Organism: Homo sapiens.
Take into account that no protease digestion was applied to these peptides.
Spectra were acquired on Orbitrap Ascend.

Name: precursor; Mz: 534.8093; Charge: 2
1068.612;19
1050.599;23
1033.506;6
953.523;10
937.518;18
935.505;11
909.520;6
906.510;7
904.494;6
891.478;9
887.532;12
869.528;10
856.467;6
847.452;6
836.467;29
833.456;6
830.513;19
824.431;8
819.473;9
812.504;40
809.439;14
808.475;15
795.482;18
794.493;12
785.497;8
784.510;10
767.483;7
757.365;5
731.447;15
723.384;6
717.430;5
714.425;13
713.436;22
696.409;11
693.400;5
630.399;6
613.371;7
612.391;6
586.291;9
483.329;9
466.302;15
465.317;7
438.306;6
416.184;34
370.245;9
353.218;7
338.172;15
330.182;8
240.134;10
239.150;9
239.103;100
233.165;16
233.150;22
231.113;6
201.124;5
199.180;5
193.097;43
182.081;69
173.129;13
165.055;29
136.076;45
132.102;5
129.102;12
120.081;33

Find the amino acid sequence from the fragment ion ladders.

At charge 2+, a precursor m/z of 534.8093 gives a neutral mass of 1067.604 Da.

Stepping through the y ions from the C-terminus, beginning from water plus a proton (19.018):
y1 182.081: +163.063 = Y
y2 239.103: +57.022 = G
y3 338.172: +99.069 = V
y5 586.291: +248.119 = a gap, perhaps F + T
MH+ minus the last y ion: 482.32 = a gap that this step does not resolve

b ions: N-terminus first, starting mass one proton (1.007):
b ion 370.245: +369.238 = a gap that this step does not resolve
b ion 483.329: +113.084 = L/I
b ion 630.399: +147.070 = F
b ion 731.447: +101.048 = T
b ion 830.513: +99.066 = V
b ion 887.532: +57.019 = G
Subtracting water and the last b ion from MH+: 163.07 = Y

Together the steps give [gap 369.238]LFTVGY, with each open stretch written as its mass. Leu and Ile weigh the same, so both are written L.

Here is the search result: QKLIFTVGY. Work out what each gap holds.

The gap of 369.238 is QKL, calculated 369.238.
Its calculated mass is 1067.602 Da, and the precursor gives 1067.604.

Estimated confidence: 99%
Identified fragments:
120.081	Imm-F
136.076	Imm-Y
173.129	TV-CO internal
182.081	y1
201.124	TV internal
233.165	b4-H2O++
239.103	y2
239.150	b2-H2O
240.134	b2-NH3
338.172	y3
353.218	b3-NH3
370.245	b3
465.317	b4-H2O
466.302	b4-NH3
483.329	b4
586.291	y5
612.391	b5-H2O
613.371	b5-NH3
630.399	b5
713.436	b6-H2O
714.425	b6-NH3
731.447	b6
812.504	b7-H2O
830.513	b7
869.528	b8-H2O
887.532	b8
1068.612	p
Likely also present: YSALREIAF (2+, m/z 535.29): y7 819.473, b7 833.456, b8 904.494, y8 906.510